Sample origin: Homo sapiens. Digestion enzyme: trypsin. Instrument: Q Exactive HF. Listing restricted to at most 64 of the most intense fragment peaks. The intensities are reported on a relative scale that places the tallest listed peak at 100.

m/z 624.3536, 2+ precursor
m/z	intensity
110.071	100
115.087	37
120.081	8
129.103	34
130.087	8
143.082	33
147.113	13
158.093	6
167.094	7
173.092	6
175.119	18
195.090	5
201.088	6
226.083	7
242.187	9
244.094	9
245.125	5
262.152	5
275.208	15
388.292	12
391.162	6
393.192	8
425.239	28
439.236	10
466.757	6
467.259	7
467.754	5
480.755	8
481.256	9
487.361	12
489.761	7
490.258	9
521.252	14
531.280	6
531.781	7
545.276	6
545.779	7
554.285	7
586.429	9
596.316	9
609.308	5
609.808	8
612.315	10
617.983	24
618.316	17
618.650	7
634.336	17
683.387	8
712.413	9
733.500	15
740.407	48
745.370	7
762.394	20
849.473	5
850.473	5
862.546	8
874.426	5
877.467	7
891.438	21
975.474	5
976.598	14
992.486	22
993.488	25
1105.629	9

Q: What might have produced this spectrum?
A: AAENEFVVLKK
Confidence: confident, 99%

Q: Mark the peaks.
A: 115.087 a2, 120.081 imm(F), 129.103 y1-H2O, 130.087 y1-NH3, 143.082 b2, 147.113 y1, 275.208 y2, 388.292 y3, 391.162 internal NEF, 487.361 y4, 586.429 y5, 733.500 y6, 862.546 y7, 1105.629 y9

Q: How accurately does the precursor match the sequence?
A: We calculate m/z 624.3533, so the error is +0.4 ppm.

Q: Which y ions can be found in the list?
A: y1, y2, y3, y4, y5, y6, y7 and y9.